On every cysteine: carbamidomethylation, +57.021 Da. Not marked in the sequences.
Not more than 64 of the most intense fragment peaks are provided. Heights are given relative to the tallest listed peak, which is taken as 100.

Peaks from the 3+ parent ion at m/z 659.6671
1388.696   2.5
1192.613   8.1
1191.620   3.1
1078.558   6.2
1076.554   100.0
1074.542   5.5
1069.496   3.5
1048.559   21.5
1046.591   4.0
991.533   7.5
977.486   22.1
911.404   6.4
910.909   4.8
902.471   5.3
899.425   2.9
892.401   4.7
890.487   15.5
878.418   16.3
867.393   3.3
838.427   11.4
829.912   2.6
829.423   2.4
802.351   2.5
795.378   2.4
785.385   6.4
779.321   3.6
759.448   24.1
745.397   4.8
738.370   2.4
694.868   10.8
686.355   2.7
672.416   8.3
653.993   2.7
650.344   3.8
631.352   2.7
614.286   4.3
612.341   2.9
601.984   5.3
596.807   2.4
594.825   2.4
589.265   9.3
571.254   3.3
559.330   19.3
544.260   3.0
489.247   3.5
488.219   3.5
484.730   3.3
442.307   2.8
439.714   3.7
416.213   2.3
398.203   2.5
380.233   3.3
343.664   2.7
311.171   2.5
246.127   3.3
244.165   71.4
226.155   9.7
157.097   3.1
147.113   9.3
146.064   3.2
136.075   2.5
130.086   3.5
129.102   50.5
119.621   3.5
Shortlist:
1) [Acetyl]-MKGETPVNSTMSIGQARK (confidence 0.99)
Modified residues: acetylation on the N-terminus
Molecular formula: C81H141N25O28S2
Calculated mass: 1975.9819 Da
Matched intensity: 44%
Cleavages seen: 13 of 17
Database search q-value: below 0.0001
Organism: Homo sapiens
Stretches of unproven order: G3-E4, G14-R17
Annotated peaks:
1388.696   2.5 unknown
1192.613   8.1 y(11)
1191.620   3.1 unknown
1078.558   6.2 y(10)
1076.554   100.0 unknown
1074.542   5.5 unknown
1069.496   3.5 b(10)-H2O
1048.559   21.5 unknown
1046.591   4.0 unknown
991.533   7.5 y(9)
977.486   22.1 unknown
911.404   6.4 unknown
910.909   4.8 unknown
902.471   5.3 y(17)^2
899.425   2.9 b(8)
892.401   4.7 unknown
890.487   15.5 y(8)
878.418   16.3 unknown
867.393   3.3 unknown
838.427   11.4 y(16)^2
829.912   2.6 y(16)-NH3^2
829.423   2.4 y(16)-H2O^2
802.351   2.5 unknown
795.378   2.4 unknown
785.385   6.4 b(7)
779.321   3.6 unknown
759.448   24.1 y(7)
745.397   4.8 y(14)^2
738.370   2.4 unknown
694.868   10.8 y(13)^2
686.355   2.7 y(13)-NH3^2
672.416   8.3 y(6)
653.993   2.7 parent-NH3^3
650.344   3.8 unknown
631.352   2.7 unknown
614.286   4.3 unknown
612.341   2.9 unknown
601.984   5.3 y(17)^3
596.807   2.4 y(11)^2
594.825   2.4 unknown
589.265   9.3 b(5)
571.254   3.3 b(5)-H2O
559.330   19.3 y(5)
544.260   3.0 b(10)^2
489.247   3.5 unknown
488.219   3.5 b(4)
484.730   3.3 b(9)-H2O^2
442.307   2.8 unknown
439.714   3.7 unknown
416.213   2.3 internal KGET
398.203   2.5 internal PVNS
380.233   3.3 y(7)^2
343.664   2.7 b(6)^2
311.171   2.5 internal PVN
246.127   3.3 unknown
244.165   71.4 unknown
226.155   9.7 unknown
157.097   3.1 unknown
147.113   9.3 y(1)
146.064   3.2 a(1)
136.075   2.5 unknown
130.086   3.5 y(1)-NH3
129.102   50.5 y(1)-H2O
119.621   3.5 unknown

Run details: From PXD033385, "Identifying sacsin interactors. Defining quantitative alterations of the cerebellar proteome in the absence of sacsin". The study covers Homo sapiens and Mus musculus. Recorded for this sample: strain: C57BL/6; material: cerebellum; genotype: Sacs knockout; extract: whole tissue lysate (8 M urea); method: Orbitrap Exploris 480. Cleavage enzyme: trypsin. Peptides were fragmented with HCD.